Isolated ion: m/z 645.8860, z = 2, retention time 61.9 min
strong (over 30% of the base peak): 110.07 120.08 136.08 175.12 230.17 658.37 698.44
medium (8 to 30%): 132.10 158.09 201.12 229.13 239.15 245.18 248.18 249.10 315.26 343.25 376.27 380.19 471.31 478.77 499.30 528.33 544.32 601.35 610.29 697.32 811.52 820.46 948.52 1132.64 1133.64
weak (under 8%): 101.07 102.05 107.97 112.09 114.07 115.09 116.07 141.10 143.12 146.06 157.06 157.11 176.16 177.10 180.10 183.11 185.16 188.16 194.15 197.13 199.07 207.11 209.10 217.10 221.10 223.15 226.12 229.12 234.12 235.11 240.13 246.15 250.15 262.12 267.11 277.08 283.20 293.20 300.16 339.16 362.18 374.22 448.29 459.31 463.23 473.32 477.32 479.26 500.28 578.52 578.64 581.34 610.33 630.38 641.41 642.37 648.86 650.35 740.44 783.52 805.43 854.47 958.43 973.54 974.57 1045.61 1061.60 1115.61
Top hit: (tmt)-IQGLGLYAAR (99%)
PTMs: a TMT 6/10/11-plex tag on the N-terminus | Precursor error: -6.5 ppm | Intensity explained: 40% | Backbone bonds with an ion: 9 of 9 | Source protein: Histone-lysine N-methyltransferase 2C (Kmt2c, Q8BRH4) | Residues: 4772-4781 | Order taken from the database: none
Assigned peaks: 175.12 is y1; 246.15 is y2; 650.35 is y6; 820.46 is y8; 948.52 is y9; 343.25 is b1; 471.31 is b2; 528.33 is b3; 641.41 is b4; 698.44 is b5; 811.52 is b6; 974.57 is b7; 1045.61 is b8; 157.11 is y1-H2O; 158.09 is y1-NH3; 229.13 is y2-NH3; 300.16 is y3-NH3; 463.23 is y4-NH3; 315.26 is a1; 783.52 is a6; 101.07 is imm. Q; 112.09 is imm. R-NH3; 136.08 is imm. Y; 230.17 is cleaved tag

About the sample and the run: Sample from Mus musculus. Recorded for this sample: material: CD4+ T cell blasts; extract: streptavidin affinity purification; mixed: p110δ-AviTag vs control pull-down, unstimulated vs TCR-stimulated. The peptides come from proteins digested with trypsin. Acquired on Q Exactive Plus with HCD.